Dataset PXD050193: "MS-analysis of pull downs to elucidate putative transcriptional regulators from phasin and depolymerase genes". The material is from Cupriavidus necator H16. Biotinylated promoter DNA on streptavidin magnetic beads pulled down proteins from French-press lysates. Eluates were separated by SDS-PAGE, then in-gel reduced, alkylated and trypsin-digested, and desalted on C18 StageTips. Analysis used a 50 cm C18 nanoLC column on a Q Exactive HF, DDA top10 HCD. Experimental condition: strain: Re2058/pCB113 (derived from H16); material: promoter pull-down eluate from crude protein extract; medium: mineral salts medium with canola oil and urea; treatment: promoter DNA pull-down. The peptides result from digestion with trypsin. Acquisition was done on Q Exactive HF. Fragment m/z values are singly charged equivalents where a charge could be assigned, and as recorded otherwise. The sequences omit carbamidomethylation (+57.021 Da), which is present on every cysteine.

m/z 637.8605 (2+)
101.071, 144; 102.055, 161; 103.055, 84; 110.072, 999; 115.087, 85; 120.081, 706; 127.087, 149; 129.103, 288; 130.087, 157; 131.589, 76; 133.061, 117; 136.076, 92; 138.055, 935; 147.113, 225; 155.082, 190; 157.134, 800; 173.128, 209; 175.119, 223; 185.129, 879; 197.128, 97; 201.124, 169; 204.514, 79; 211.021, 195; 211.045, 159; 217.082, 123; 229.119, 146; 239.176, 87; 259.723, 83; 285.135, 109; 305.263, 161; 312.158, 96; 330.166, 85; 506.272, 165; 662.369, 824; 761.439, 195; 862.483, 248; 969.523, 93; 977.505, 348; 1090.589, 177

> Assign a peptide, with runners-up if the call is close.
LALDTVGVVMTR
Conf.: 99%
Could also be: none

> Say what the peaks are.
157.134 is a_2 | 175.119 is y_1 | 185.129 is b_2 | 312.158 is int. LDT-18 | 330.166 is int. LDT | 506.272 is y_4 | 662.369 is y_6 | 761.439 is y_7 | 862.483 is y_8 | 977.505 is y_9 | 1090.589 is y_10

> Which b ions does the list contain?
b2.

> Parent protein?
Hypothetical membrane associated protein (H16_A0454, Q0KEG7), residues 90 to 101.